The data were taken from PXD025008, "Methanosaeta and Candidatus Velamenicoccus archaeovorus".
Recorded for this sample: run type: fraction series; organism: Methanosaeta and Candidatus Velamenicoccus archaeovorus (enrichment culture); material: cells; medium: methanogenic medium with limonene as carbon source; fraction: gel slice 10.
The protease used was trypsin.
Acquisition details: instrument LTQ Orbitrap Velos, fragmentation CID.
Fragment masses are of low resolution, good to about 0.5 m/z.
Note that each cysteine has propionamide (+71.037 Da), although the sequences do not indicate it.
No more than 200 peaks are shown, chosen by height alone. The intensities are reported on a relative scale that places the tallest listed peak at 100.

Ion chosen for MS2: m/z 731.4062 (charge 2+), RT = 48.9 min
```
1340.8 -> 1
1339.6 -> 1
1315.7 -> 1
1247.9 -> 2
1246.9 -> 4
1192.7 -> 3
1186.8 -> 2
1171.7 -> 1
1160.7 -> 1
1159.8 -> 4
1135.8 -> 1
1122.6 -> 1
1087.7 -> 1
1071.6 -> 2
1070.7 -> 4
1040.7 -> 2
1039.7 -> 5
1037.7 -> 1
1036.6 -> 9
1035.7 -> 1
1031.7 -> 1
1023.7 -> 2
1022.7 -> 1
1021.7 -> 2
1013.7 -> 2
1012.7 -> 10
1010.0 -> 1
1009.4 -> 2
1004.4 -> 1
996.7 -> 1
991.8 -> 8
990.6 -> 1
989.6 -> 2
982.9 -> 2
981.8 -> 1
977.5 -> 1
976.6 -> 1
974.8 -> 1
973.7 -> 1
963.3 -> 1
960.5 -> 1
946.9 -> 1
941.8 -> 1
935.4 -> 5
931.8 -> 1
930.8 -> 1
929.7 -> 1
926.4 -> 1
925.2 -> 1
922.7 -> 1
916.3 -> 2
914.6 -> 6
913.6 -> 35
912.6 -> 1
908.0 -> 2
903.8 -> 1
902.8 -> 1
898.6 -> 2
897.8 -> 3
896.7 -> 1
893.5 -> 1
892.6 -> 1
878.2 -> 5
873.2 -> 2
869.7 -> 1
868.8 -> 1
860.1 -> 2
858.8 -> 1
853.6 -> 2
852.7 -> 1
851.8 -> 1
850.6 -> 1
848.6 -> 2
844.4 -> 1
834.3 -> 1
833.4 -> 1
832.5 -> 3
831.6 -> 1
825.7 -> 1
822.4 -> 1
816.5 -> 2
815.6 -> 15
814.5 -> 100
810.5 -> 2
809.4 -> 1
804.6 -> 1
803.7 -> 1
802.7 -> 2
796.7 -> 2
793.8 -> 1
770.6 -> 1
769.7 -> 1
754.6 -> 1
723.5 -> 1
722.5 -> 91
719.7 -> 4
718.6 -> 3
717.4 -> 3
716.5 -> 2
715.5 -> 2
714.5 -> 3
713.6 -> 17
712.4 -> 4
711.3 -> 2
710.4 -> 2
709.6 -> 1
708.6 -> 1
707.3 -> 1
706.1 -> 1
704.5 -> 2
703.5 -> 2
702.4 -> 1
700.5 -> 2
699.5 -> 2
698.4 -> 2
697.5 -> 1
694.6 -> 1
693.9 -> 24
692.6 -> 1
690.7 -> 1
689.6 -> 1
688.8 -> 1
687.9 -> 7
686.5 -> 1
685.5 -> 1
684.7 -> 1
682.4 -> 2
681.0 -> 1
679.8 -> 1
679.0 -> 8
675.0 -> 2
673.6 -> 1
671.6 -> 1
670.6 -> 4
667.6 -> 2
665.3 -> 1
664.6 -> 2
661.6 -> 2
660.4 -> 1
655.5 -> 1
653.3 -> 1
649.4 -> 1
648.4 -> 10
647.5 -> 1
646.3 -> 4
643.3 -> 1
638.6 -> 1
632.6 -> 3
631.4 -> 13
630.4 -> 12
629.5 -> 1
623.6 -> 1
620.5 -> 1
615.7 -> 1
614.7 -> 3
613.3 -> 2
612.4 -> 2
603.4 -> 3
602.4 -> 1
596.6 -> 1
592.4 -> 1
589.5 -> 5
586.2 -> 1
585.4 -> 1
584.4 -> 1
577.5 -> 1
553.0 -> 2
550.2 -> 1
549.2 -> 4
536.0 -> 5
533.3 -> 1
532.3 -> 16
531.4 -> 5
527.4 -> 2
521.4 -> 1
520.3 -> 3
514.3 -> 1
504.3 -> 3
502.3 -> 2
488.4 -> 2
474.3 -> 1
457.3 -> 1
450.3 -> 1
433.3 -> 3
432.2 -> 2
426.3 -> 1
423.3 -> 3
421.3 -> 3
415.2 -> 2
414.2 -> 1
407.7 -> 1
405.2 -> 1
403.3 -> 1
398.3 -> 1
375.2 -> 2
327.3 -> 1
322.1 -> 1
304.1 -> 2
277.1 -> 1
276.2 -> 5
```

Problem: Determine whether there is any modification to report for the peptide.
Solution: None to report.

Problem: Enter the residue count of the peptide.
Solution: A total of 13 residues.

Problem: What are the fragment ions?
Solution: y2+ +TR at 276.2; y3+ +V at 375.2; y5+ +TL at 589.5; y7+ +PQ at 814.5; y8+ +V at 913.6; y9+ +V at 1012.7; y10+ +F at 1159.8; y11+ +S at 1246.9; b6+ at 648.4; y6-H2O+ at 699.5; b4-NH3+ at 433.3; b5-H2O+ at 531.4; b5-NH3+ at 532.3; b6-H2O+ at 630.4; b6-NH3+ at 631.4; b10-NH3+ at 1070.7; precursor-H2O++ at 722.5; b5-NH3+ 13C at 533.3; b6-NH3+ 13C at 632.6; b6+ 13C at 649.4; y7+ 13C at 815.6; y8+ 13C at 914.6; y9+ 13C at 1013.7; b10-NH3+ 13C at 1071.6; y10+ 13C at 1160.7; y11+ 13C at 1247.9

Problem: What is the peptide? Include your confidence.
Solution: QSSFVVPQTLVTR (confidence 0.99)